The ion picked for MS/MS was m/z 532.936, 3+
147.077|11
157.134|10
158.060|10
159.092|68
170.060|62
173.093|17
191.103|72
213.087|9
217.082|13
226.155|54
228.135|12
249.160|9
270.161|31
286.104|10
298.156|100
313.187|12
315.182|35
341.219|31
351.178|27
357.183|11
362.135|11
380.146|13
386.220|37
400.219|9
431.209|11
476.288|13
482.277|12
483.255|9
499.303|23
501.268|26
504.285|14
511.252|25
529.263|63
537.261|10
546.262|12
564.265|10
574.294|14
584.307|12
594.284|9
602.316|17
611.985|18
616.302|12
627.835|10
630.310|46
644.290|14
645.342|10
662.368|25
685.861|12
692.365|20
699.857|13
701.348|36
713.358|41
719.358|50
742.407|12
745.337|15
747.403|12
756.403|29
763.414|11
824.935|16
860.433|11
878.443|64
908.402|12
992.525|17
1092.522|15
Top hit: WKALYTDPKSSETA (0.99)
Chemical formula: C72H109N17O24
Share of listed intensity explained: 58%
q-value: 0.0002
Fragment annotation: 191.103 [y2], 719.358 [y7], 315.182 [b2], 386.220 [b3], 499.303 [b4], 662.368 [b5], 763.414 [b6], 878.443 [b7], 173.093 [y2-H2O], 701.348 [y7-H2O], 351.178 [y7-H2O++], 298.156 [b2-NH3], 482.277 [b4-NH3], 645.342 [b5-NH3], 860.433 [b7-H2O], 431.209 [b7-NH3++], 213.087 [int DP], 217.082 [int TD], 226.155 [int PK], 313.187 [int PKS], 362.135 [int YTD-H2O], 380.146 [int YTD], 400.219 [int PKSS], 476.288 [int KALY], 529.263 [int PKSSE], 630.310 [int PKSSET], 159.092 [W immonium]

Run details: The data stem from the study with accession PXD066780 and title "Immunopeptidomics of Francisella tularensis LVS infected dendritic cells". MHC-II (I-Ab) complexes were immunoprecipitated with Y-3P antibody, acid-eluted and cleaned by SCX and C18 solid-phase extraction. Bacterial pellets were lysed in SDC and digested with Lys-C/trypsin. Nano-LC C18 reversed phase with positive-mode HCD DDA on a Q Exactive. The peptides were analyzed without enzymatic digestion. Acquired on Q Exactive.